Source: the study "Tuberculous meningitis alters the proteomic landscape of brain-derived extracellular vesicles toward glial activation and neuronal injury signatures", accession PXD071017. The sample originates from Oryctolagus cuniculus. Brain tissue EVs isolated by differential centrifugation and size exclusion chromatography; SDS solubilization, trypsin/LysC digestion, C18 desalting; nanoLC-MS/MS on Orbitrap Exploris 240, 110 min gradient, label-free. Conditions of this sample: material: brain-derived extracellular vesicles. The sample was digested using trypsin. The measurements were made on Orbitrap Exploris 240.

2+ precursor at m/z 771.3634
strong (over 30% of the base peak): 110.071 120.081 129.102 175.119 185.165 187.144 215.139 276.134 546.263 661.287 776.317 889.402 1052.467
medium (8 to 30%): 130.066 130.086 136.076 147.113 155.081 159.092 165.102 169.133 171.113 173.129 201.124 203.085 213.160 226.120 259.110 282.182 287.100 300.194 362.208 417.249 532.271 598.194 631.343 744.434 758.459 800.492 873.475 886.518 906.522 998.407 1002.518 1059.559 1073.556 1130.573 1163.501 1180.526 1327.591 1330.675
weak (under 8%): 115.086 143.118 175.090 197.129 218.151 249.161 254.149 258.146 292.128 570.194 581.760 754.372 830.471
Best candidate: TLFQYIDDNQER
Confidence: high
Mods: none
Formula: C67H100N18O24
Precursor mass error: -2.3 ppm
Bond coverage: 8 of 11
Protein match: Cytosolic non-specific dipeptidase (CNDP2, G1SKV7)
Location: 6-17
Taxon: Oryctolagus cuniculus
Measured neutral mass: 1540.712 Da
Ions assigned:
ion	m/z
y1	175.119
y4	546.263
y5	661.287
y6	776.317
y7	889.402
y8	1052.467
y9	1180.526
y10	1327.591
b2	215.139
b3	362.208
y9-NH3	1163.501
y9-H2O(2+)	581.760
b2-H2O	197.129
a2	187.144
internal FQ	276.134
internal QY	292.128
imm. F	120.081
imm. Y	136.076